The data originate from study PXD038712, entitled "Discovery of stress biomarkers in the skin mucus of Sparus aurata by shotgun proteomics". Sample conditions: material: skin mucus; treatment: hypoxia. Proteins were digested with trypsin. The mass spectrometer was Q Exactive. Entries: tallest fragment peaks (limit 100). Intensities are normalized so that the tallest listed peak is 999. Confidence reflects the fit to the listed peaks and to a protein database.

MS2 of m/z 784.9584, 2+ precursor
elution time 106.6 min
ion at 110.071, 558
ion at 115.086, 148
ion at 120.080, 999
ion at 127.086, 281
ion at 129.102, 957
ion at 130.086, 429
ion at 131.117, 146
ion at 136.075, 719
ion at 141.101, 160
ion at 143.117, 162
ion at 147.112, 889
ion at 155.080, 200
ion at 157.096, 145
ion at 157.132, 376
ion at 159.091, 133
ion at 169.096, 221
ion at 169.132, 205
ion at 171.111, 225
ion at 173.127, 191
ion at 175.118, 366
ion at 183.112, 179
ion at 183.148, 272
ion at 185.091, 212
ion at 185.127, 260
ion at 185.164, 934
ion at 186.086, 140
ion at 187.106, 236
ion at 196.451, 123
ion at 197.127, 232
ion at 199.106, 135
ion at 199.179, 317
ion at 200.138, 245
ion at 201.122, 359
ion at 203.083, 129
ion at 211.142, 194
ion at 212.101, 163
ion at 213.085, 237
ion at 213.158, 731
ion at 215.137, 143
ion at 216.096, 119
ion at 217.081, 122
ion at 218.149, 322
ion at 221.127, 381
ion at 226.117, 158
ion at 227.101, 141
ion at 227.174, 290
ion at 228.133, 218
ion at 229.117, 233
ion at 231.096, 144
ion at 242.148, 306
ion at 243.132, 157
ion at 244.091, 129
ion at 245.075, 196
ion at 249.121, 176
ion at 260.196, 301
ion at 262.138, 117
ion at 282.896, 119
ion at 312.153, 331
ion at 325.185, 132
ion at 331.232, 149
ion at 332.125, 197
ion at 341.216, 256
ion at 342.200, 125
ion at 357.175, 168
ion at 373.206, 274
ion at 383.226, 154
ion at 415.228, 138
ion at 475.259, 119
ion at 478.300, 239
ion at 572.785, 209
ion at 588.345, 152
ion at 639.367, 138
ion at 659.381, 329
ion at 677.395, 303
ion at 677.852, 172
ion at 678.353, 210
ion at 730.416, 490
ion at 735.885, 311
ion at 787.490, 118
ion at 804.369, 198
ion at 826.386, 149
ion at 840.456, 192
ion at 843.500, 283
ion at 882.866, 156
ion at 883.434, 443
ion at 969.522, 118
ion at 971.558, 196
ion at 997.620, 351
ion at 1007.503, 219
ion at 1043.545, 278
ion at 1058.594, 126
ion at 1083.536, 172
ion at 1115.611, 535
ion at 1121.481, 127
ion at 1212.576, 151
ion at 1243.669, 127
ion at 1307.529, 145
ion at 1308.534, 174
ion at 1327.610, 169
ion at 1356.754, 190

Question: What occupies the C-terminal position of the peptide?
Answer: Residue: arginine (R).

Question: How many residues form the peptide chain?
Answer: 15 residues in total.

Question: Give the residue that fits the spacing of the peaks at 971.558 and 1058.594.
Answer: The gap amounts to 87.036; the matching residue is serine (S) at residue mass 87.032.

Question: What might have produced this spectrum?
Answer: {"LVLQGSQLAALTQAR": "near certain"}

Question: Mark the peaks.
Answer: 175.118 (y1) | 185.164 (a2) | 213.158 (b2) | 475.259 (y4) | 588.345 (y5) | 659.381 (y6) | 730.416 (y7) | 843.500 (y8) | 971.558 (y9) | 1058.594 (y10) | 1115.611 (y11) | 1243.669 (y12) | 1356.754 (y13)
Likely also present: AGLDEDQYAQFLAK, 2+, precursor 784.89. Ions: 147.112 (y1) | 218.149 (y2) | 242.148 (b3) | 331.232 (y3) | 357.175 (b4) | 478.300 (y4) | 677.395 (y6) | 840.456 (y7) | 1083.536 (y9) | 1212.576 (y10) | 1327.610 (y11)